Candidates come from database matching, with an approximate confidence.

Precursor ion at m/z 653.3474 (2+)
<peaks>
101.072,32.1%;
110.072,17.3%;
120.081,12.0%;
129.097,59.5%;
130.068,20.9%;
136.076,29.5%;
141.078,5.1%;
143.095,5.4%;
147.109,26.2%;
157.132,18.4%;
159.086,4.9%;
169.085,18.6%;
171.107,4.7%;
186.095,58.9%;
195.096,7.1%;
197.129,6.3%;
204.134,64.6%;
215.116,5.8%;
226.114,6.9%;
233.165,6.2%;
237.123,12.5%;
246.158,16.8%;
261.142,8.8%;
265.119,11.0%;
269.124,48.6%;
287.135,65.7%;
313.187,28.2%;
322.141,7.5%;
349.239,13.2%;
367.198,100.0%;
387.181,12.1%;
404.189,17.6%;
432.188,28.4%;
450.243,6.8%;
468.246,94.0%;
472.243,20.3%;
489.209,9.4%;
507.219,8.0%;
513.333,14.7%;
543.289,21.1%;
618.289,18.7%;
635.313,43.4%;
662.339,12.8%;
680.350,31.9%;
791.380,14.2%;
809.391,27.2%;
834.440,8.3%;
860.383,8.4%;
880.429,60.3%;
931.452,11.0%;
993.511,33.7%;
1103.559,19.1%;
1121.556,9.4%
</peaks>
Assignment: ALQIAEHAPEAR
Match confidence: firm, 99%
Elemental formula: C56H92N18O18; Monoisotopic mass: 1304.6837 Da; Cleavages seen: 7 of 11; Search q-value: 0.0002; Peptide ends: one end was not made by the enzyme
Fragment matches:
y(2)+: 246.158
y(5)+: 543.289
y(6)+: 680.350
y(7)+: 809.391
y(8)+: 880.429
y(9)+: 993.511
b(3)+: 313.187
b(8)+: 834.440
y(6)-H2O+: 662.339
y(7)-H2O+: 791.380
y(10)-H2O+: 1103.559
a(2)+: 157.132
Imm-Q: 101.072
Imm-H: 110.072

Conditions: Digestion: trypsin.